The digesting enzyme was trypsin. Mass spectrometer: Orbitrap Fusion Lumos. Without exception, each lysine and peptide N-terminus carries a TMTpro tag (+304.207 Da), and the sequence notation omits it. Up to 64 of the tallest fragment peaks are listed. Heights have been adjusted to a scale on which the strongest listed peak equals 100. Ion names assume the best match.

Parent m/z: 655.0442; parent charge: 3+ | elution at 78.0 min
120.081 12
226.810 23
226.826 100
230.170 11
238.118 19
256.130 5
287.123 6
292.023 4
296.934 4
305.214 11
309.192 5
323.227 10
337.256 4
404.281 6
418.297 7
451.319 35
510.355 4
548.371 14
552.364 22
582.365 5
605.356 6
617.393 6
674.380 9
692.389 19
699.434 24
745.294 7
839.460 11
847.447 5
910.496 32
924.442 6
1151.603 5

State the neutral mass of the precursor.
The value is 1962.111 Da, the product of (m/z − 1.00728) and 3.

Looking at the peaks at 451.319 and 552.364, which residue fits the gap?
The peaks are 101.045 apart, matching threonine (T) with residue mass 101.048.

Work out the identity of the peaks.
{"y(1) +K": 451.319, "y(2) +T": 552.364, "y(3) +F": 699.434, "b(1) +V": 404.281, "b(3) +SN": 605.356, "b(4) +S": 692.389, "b(5) +F": 839.460, "b(6) +A": 910.496, "b(4)-H2O": 674.380, "internal PAS-H2O": 238.118, "internal PAS": 256.130, "imm F": 120.081, "tag ion": 305.214}

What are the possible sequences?
  VSNSFAPASVFTK 99%

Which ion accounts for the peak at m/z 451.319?
At m/z 451.319: y(1), corresponding to the last residue (K), charge 1+.

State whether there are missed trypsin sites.
Zero.

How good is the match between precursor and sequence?
With a calculated m/z of 655.0430, the error comes to +1.8 ppm.